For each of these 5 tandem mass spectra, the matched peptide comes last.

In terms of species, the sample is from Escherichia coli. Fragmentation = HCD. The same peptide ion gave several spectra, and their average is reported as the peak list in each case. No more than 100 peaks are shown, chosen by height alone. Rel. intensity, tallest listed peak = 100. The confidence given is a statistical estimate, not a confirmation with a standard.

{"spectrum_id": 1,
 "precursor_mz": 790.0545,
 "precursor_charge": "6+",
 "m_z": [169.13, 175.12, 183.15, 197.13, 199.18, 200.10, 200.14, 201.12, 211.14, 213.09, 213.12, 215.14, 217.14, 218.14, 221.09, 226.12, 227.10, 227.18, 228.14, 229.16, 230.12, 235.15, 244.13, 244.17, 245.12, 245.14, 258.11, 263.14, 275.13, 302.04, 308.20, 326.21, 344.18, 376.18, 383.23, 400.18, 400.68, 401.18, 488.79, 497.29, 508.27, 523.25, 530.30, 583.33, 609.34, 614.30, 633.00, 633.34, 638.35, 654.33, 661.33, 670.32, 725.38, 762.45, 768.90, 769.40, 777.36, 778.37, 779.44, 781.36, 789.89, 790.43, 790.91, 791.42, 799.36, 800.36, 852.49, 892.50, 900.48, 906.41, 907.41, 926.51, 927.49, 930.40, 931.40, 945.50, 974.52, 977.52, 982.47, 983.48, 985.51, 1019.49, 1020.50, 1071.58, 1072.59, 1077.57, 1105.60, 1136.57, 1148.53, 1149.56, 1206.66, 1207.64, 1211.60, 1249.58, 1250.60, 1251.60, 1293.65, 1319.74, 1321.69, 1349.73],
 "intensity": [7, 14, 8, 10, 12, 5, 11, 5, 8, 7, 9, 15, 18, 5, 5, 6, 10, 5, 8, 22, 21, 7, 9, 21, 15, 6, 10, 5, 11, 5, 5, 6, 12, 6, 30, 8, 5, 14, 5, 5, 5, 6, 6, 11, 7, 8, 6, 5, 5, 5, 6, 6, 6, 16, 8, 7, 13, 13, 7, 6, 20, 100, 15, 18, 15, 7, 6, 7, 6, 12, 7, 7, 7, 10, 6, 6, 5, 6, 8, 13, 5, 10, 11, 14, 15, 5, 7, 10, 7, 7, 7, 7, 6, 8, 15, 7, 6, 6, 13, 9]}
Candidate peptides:
1. HHTFFEMLGNFSFGDYFKHDAIQFAWELLTSEKWFALPK (high)
Mods: none
Formula: C229H312N52O57S
Monoisotopic mass: 4734.2835 Da
Cleavages seen: 11 of 38
Residues the ladder does not order: L8-A25, W26-L28, S31-L37, P38-K39
Labelled peaks:
* 244.17 = y2+
* 275.13 = b2+
* 376.18 = b3+
* 400.18 = b6++
* 400.68 = b6++ M+1
* 523.25 = b4+
* 583.33 = y14+++
* 670.32 = b5+
* 799.36 = b6+
* 800.36 = b6+ M+1
* 930.40 = b7+
* 931.40 = b7+ M+1
* 1105.60 = y9+
* 1206.66 = y10+
* 1319.74 = y11+

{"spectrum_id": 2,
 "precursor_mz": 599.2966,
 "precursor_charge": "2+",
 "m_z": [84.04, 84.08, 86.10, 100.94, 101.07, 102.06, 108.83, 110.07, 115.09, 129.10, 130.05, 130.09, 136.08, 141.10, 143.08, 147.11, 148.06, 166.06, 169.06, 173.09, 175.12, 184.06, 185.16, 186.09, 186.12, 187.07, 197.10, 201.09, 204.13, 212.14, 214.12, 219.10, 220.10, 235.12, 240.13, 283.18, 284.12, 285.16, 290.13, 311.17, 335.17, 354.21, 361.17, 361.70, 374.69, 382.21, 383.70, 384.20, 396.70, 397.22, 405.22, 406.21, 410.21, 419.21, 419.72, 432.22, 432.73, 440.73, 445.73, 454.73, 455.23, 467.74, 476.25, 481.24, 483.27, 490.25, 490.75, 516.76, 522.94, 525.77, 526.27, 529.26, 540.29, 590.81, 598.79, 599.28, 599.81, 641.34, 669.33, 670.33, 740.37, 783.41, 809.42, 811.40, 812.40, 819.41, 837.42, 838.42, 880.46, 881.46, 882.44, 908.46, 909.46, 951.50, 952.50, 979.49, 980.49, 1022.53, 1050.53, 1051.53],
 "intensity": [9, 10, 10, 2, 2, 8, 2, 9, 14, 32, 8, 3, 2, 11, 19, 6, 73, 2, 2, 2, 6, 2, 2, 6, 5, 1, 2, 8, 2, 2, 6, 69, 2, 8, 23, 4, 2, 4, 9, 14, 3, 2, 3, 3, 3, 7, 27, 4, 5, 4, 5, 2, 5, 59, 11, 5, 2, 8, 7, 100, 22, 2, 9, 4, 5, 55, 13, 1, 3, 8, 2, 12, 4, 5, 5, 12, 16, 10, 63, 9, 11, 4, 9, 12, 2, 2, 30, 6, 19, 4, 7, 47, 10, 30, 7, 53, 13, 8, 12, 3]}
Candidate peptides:
1. GRAPTGEPAAAAE (very high)
Mods: none
Formula: C49H80N16O19
Monoisotopic mass: 1196.5786 Da
Cleavages seen: 9 of 12
Residues the ladder does not order: G1-A3, P4-T5
Labelled peaks:
* 84.04 = imm E-H2O
* 102.06 = imm E
* 115.09 = internal-AA-CO
* 130.05 = y1-H2O+
* 143.08 = internal-AA
* 148.06 = y1+
* 169.06 = internal-GE-H2O
* 187.07 = internal-GE
* 197.10 = b2-NH3+
* 201.09 = y2-H2O+
* 214.12 = internal-AAA
* 219.10 = y2+
* 220.10 = y2+ M+1
* 240.13 = internal-PAA
* 284.12 = internal-GEP
* 285.16 = b3+
* 290.13 = y3+
* 311.17 = internal-PAAA
* 335.17 = b7++
* 361.17 = y4+
* 374.69 = b8-H2O++
* 382.21 = internal-PAAAA
* 383.70 = b8++
* 384.20 = b8++ M+1
* 410.21 = b9-H2O++
* 419.21 = b9++
* 419.72 = b9++ M+1
* 445.73 = b10-H2O++
* 454.73 = b10++
* 455.23 = b10++ M+1
* 481.24 = b11-H2O++
* 483.27 = b5+
* 490.25 = b11++
* 490.75 = b11++ M+1
* 516.76 = b12-H2O++
* 525.77 = b12++
* 526.27 = b12++ M+1
* 529.26 = y6+
* 540.29 = b6+
* 641.34 = a7+
* 669.33 = b7+
* 670.33 = b7+ M+1
* 809.42 = a9+
* 819.41 = b9-H2O+
* 837.42 = b9+
* 838.42 = b9+ M+1
* 880.46 = a10+
* 881.46 = a10+ M+1
* 908.46 = b10+
* 909.46 = b10+ M+1
* 951.50 = a11+
* 952.50 = a11+ M+1
* 979.49 = b11+
* 980.49 = b11+ M+1
* 1022.53 = a12+
* 1050.53 = b12+
* 1051.53 = b12+ M+1

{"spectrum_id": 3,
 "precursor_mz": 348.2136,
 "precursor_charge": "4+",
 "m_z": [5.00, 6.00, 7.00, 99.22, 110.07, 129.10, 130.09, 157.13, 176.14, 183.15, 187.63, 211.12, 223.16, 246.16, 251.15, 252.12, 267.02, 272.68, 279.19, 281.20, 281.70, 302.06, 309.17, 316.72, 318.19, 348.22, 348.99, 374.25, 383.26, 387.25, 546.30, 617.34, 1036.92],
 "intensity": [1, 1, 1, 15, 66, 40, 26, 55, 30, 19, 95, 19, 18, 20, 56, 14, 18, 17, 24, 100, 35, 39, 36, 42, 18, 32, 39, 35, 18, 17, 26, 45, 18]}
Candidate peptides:
1. HLKPIALAGDARK (high)
Mods: none
Formula: C62H108N20O16
Monoisotopic mass: 1388.8252 Da
Cleavages seen: 4 of 12
Residues the ladder does not order: H1-L2, K3-L7, G9-D10, A11-K13
Labelled peaks:
* 110.07 = imm H
* 129.10 = y1-H2O+
* 130.09 = y1-NH3+
* 187.63 = y3++
* 223.16 = a2+
* 251.15 = b2+
* 309.17 = y6++
* 348.22 = parent++++
* 374.25 = y3+
* 387.25 = b7++
* 546.30 = y5+
* 617.34 = y6+

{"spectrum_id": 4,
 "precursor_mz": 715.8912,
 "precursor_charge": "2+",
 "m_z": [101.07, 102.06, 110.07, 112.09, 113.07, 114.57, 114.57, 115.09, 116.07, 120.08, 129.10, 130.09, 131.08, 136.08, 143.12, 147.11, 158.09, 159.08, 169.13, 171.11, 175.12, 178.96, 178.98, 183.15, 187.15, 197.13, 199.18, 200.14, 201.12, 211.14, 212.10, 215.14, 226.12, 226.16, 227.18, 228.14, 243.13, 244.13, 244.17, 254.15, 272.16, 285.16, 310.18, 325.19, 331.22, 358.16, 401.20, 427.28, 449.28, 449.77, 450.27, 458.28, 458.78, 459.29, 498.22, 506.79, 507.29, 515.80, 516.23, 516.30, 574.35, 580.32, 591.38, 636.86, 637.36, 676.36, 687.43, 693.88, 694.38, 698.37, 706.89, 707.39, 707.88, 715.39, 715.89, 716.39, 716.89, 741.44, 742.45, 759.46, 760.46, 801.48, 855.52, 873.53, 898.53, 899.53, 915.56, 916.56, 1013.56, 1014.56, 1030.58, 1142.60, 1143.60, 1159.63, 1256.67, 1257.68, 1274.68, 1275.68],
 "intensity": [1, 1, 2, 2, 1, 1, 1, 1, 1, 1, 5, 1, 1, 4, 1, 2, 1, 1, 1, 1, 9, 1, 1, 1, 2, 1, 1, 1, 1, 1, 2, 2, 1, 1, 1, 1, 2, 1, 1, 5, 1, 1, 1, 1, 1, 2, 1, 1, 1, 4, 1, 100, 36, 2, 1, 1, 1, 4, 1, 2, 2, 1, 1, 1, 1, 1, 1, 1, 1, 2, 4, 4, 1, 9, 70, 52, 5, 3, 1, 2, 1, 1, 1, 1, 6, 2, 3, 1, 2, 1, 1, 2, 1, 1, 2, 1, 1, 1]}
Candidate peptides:
1. GTLEDPNLFIRR (high)
Mods: none
Formula: C63H103N19O19
Monoisotopic mass: 1429.7678 Da
Cleavages seen: 7 of 11
Residues the ladder does not order: G1-T2, P6-L8, F9-I10
Labelled peaks:
* 102.06 = imm E
* 112.09 = imm R-NH3
* 120.08 = imm F
* 131.08 = a2+
* 158.09 = y1-NH3+
* 159.08 = b2+
* 175.12 = y1+
* 187.15 = internal-TL-CO
* 197.13 = internal-TL-H2O
* 200.14 = internal-NL-CO
* 212.10 = internal-PN
* 215.14 = internal-TL
* 228.14 = internal-NL
* 243.13 = internal-LE
* 244.17 = a3+
* 254.15 = b3-H2O+
* 272.16 = b3+
* 325.19 = internal-PNL
* 331.22 = y2+
* 358.16 = internal-LED
* 401.20 = b4+
* 427.28 = y3-NH3+
* 449.77 = y7-NH3++
* 450.27 = y7-NH3++ M+1
* 458.28 = y7++
* 458.78 = y7++ M+1
* 459.29 = y7++ M+2
* 498.22 = b5-H2O+
* 506.79 = y8-H2O++
* 507.29 = y8-NH3++
* 515.80 = y8++
* 516.30 = y8++ M+1
* 574.35 = y4-NH3+
* 580.32 = y9++
* 591.38 = y4+
* 636.86 = y10++
* 637.36 = y10++ M+1
* 687.43 = y5-NH3+
* 706.89 = parent-H2O++
* 707.39 = parent-H2O++ M+1
* 707.88 = parent-H2O++ M+2
* 715.89 = parent++
* 716.39 = parent++ M+1
* 716.89 = parent++ M+2
* 741.44 = internal-PNLFIR
* 742.45 = internal-PNLFIR M+1
* 801.48 = y6-NH3+
* 898.53 = y7-NH3+
* 899.53 = y7-NH3+ M+1
* 915.56 = y7+
* 916.56 = y7+ M+1
* 1013.56 = y8-NH3+
* 1014.56 = y8-NH3+ M+1
* 1030.58 = y8+
* 1142.60 = y9-NH3+
* 1143.60 = y9-NH3+ M+1
* 1159.63 = y9+
* 1256.67 = b11+
* 1257.68 = b11+ M+1

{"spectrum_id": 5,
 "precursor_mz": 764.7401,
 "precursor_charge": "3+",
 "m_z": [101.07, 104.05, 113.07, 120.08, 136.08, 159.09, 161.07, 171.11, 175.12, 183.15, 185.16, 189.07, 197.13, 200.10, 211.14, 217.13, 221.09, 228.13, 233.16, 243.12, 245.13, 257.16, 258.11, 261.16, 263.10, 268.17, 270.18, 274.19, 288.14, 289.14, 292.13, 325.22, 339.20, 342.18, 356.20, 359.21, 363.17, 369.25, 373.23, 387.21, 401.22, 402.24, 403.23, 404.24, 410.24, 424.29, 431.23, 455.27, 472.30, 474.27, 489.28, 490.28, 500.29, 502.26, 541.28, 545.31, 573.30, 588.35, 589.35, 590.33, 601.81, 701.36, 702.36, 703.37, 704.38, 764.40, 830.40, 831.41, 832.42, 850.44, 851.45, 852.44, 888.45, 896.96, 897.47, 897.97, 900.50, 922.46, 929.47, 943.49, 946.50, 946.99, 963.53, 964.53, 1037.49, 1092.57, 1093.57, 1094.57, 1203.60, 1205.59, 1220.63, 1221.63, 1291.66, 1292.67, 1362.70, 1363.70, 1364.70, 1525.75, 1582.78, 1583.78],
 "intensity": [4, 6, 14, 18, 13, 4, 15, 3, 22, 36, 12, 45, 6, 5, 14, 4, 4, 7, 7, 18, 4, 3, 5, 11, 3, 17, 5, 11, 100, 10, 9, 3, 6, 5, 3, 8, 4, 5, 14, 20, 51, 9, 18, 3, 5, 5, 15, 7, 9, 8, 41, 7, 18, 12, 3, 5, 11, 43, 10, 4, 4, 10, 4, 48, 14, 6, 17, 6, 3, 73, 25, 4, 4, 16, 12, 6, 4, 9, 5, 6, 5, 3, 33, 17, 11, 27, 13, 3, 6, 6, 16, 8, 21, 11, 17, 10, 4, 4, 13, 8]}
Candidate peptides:
1. GMVIVPIGYAAQELFDVSQVR (very high)
Mods: none
Formula: C104H166N26O30S
Monoisotopic mass: 2291.1984 Da
Cleavages seen: 17 of 20
Residues the ladder does not order: G1-M2, P6-I7, S18-Q19
Labelled peaks:
* 101.07 = imm Q
* 104.05 = imm M
* 120.08 = imm F
* 136.08 = imm Y
* 161.07 = a2+
* 171.11 = internal-IG
* 175.12 = y1+
* 183.15 = internal-PI-CO
* 189.07 = b2+
* 197.13 = internal-VP
* 200.10 = internal-AQ
* 211.14 = internal-PI
* 221.09 = internal-GY
* 228.13 = internal-QV
* 233.16 = internal-LF-CO
* 257.16 = y2-NH3+
* 258.11 = internal-QE
* 261.16 = internal-LF
* 263.10 = internal-FD
* 268.17 = internal-PIG
* 274.19 = y2+
* 288.14 = b3+
* 289.14 = b3+ M+1
* 292.13 = internal-GYA
* 363.17 = internal-GYAA
* 373.23 = a4+
* 401.22 = b4+
* 431.23 = internal-PIGY
* 472.30 = a5+
* 489.28 = y4+
* 490.28 = y4+ M+1
* 500.29 = b5+
* 502.26 = internal-PIGYA
* 573.30 = internal-PIGYAA
* 588.35 = y5+
* 589.35 = y5+ M+1
* 601.81 = y10-H2O++
* 703.37 = y6+
* 704.38 = y6+ M+1
* 850.44 = y7+
* 851.45 = y7+ M+1
* 852.44 = y7+ M+2
* 888.45 = y16-NH3++
* 896.96 = y16++
* 897.47 = y16++ M+1
* 897.97 = y16++ M+2
* 946.50 = y17++
* 946.99 = y17++ M+1
* 963.53 = y8+
* 964.53 = y8+ M+1
* 1092.57 = y9+
* 1093.57 = y9+ M+1
* 1094.57 = y9+ M+2
* 1203.60 = y10-NH3+
* 1220.63 = y10+
* 1221.63 = y10+ M+1
* 1291.66 = y11+
* 1292.67 = y11+ M+1
* 1362.70 = y12+
* 1363.70 = y12+ M+1
* 1364.70 = y12+ M+2
* 1525.75 = y13+
* 1582.78 = y14+
* 1583.78 = y14+ M+1